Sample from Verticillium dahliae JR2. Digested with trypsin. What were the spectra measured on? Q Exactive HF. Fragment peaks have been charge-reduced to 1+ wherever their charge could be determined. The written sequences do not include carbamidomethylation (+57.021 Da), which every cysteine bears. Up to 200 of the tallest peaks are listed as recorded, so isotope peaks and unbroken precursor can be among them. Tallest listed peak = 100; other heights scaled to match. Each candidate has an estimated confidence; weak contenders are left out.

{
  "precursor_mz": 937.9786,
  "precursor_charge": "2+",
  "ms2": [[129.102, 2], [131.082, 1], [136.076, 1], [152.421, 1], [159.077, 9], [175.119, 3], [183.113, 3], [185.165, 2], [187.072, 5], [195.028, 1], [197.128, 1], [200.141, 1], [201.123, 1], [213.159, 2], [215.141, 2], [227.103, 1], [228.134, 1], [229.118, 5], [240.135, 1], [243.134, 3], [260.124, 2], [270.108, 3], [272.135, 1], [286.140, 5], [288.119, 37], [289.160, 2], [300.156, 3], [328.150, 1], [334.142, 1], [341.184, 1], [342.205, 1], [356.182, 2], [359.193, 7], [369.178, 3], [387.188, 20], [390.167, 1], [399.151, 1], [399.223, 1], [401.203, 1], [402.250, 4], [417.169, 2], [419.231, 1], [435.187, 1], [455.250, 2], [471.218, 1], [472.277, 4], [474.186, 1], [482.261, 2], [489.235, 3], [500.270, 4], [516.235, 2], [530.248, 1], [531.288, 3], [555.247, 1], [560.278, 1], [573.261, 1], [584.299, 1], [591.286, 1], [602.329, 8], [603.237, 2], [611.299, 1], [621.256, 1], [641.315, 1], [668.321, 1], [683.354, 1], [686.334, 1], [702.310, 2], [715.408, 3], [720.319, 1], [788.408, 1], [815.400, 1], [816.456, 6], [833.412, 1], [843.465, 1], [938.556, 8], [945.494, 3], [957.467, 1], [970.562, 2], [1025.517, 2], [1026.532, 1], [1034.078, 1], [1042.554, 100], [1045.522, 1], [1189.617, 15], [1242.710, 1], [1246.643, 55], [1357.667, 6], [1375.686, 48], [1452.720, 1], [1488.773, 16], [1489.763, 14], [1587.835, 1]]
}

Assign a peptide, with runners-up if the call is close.
TGEVIEGFPETLAEINR
Confidence in the match: 99%
Also possible: none found

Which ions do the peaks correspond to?
175.119	y1
289.160	y2
402.250	y3
531.288	y4
602.329	y5
715.408	y6
816.456	y7
945.494	y8
1042.554	y9
1189.617	y10
1246.643	y11
1375.686	y12
1488.773	y13
1587.835	y14
159.077	b2
288.119	b3
387.188	b4
500.270	b5
686.334	b7
833.412	b8
272.135	y2-NH3
1025.517	y9-NH3
1357.667	y12-H2O
270.108	b3-H2O
369.178	b4-H2O
482.261	b5-H2O
611.299	b6-H2O
668.321	b7-H2O
815.400	b8-H2O
131.082	a2
260.124	a3
359.193	a4
472.277	a5
185.165	internal VI-CO
187.072	internal GE
197.128	internal TL-H2O
200.141	internal IN-CO
201.123	internal EV-CO
213.159	internal VI
215.141	internal TL
227.103	internal PE
228.134	internal IN
229.118	internal EV
243.134	internal IE
286.140	internal GEV
300.156	internal IEG
328.150	internal PET
334.142	internal EGF
342.205	internal EVI
399.223	internal GEVI
641.315	internal PETLAE

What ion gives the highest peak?
m/z 1042.554 = y9; the last 9 residues (PETLAEINR), charge 1+.

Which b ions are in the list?
b2, b3, b4, b5, b7 and b8.

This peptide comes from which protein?
Uncharacterized protein (BJF96_g1750, A0AA44WNY9), residues 60 to 76.

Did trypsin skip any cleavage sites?
Count: 0.